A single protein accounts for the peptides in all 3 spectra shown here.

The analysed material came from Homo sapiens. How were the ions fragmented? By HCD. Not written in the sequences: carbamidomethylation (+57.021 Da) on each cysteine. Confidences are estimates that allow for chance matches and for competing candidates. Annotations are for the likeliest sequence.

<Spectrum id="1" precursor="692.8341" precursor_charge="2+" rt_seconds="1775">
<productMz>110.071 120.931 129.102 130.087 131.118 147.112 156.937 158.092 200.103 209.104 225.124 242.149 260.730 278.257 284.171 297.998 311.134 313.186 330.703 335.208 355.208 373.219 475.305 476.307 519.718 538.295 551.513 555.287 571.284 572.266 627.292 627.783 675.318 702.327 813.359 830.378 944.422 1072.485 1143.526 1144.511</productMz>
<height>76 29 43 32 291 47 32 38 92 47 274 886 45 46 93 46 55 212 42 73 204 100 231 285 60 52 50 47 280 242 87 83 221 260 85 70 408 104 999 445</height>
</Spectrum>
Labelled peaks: 147.112 (y1 +K); 284.171 (y2 +H); 355.208 (y3 +A); 571.284 (y5 +SE); 702.327 (y6 +M); 830.378 (y7 +Q); 944.422 (y8 +N); 1072.485 (y9 +Q); 1143.526 (y10 +A); 572.266 (y10^2); 242.149 (b2 +LQ); 313.186 (b3 +A); 555.287 (b5 +QN); 129.102 (y1-H2O); 130.087 (y1-NH3); 813.359 (y7-NH3); 627.292 (y11-H2O^2); 627.783 (y11-NH3^2); 225.124 (b2-NH3); 200.103 (int QA); 209.104 (int AH); 110.071 (imm(H))
Candidates, best first:
  LQAQNQMSEAHK	0.99

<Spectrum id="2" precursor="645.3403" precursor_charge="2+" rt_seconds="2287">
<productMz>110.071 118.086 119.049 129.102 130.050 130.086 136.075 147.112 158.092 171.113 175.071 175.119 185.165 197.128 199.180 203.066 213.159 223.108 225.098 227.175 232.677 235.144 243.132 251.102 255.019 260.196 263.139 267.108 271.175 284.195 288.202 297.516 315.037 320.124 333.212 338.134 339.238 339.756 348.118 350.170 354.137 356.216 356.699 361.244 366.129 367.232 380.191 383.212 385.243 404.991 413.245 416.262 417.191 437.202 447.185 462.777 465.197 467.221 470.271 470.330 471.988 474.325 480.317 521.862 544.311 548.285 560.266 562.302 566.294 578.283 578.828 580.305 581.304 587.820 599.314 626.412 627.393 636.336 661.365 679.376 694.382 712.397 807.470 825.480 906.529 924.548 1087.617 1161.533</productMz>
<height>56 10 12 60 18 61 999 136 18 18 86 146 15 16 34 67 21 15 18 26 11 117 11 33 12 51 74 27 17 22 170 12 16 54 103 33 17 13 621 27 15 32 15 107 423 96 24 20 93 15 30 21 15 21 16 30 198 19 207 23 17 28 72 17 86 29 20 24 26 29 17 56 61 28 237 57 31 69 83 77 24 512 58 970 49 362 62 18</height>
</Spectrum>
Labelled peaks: 147.112 (y1 +K); 333.212 (y3 +SV); 470.271 (y4 +H); 599.314 (y5 +E); 712.397 (y6 +L); 356.699 (y6^2); 825.480 (y7 +L); 413.245 (y7^2); 924.548 (y8 +V); 462.777 (y8^2); 1087.617 (y9 +Y); 544.311 (y9^2); 587.820 (y10^2 +S); 203.066 (b2 +DS); 366.129 (b3 +Y); 465.197 (b4 +V); 578.283 (b5 +L); 129.102 (y1-H2O); 130.086 (y1-NH3); 581.304 (y5-H2O); 694.382 (y6-H2O); 807.470 (y7-H2O); 906.529 (y8-H2O); 348.118 (b3-H2O); 447.185 (b4-H2O); 560.266 (b5-H2O); 175.071 (a2); 338.134 (a3); 437.202 (a4); 636.336 (p-H2O^2); 185.165 (int VL-CO); 199.180 (int LL-CO); 213.159 (int VL); 223.108 (int SY-CO); 225.098 (int HS); 227.175 (int LL); 235.144 (int YV-CO); 243.132 (int LE); 251.102 (int SY); 263.139 (int YV); 267.108 (int EH); 350.170 (int SYV); 354.137 (int EHS); 356.216 (int LLE); 380.191 (int LEH); 467.221 (int LEHS); 110.071 (imm(H)); 136.075 (imm(Y))
Candidates, best first:
  DSYVLLEHSVK	0.99

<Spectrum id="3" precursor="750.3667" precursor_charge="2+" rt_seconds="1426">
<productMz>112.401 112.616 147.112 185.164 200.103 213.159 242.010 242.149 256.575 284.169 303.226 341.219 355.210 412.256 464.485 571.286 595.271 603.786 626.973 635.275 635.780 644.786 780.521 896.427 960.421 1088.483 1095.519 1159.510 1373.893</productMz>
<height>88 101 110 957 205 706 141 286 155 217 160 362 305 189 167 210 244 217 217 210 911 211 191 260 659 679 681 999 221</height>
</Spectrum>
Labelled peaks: 147.112 (y1 +K); 284.169 (y2 +H); 355.210 (y3 +A); 571.286 (y5 +SE); 960.421 (y8 +NQM(+15.99)); 1088.483 (y9 +Q); 1159.510 (y10 +A); 213.159 (b2 +VL); 341.219 (b3 +Q); 412.256 (b4 +A); 896.427 (y8-CH4SO); 1095.519 (y10-CH4SO); 635.780 (y11-NH3^2); 185.164 (a2); 200.103 (int QA); 242.149 (int LQ)
Candidates, best first:
  VLQAQNQM(+15.99)SEAHK	0.99

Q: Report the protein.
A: Anaphase-promoting complex subunit 5 (ANAPC5, Q9UJX4).

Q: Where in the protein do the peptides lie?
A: DSYVLLEHSVK (356-366), VLQAQNQMSEAHK (550-562), LQAQNQMSEAHK (551-562).

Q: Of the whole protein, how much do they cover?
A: 24 of 755 residues; coverage 3%.